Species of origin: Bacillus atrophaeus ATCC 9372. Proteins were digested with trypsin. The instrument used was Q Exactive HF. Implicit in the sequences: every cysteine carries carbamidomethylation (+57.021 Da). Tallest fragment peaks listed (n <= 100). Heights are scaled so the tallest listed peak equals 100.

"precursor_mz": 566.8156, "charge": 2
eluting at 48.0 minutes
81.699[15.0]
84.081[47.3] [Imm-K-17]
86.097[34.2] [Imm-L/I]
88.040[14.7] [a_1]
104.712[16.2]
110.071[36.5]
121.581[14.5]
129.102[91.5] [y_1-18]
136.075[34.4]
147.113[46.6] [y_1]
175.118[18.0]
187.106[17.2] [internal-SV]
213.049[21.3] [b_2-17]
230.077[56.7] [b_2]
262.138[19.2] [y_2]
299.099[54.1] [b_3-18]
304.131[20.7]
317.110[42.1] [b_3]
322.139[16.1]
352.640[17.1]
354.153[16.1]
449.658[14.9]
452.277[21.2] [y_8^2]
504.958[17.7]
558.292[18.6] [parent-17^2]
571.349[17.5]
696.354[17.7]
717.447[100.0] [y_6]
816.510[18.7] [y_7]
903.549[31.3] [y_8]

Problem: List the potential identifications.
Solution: DNSVTIKLDK, 0.99

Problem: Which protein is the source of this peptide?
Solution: Glycosyltransferase (BATR1942_14760, A0ABM5M178), residues 448 to 457.

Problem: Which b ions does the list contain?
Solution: b2 and b3.

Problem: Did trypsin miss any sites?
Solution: The chain stayed uncut after K7, which makes 1.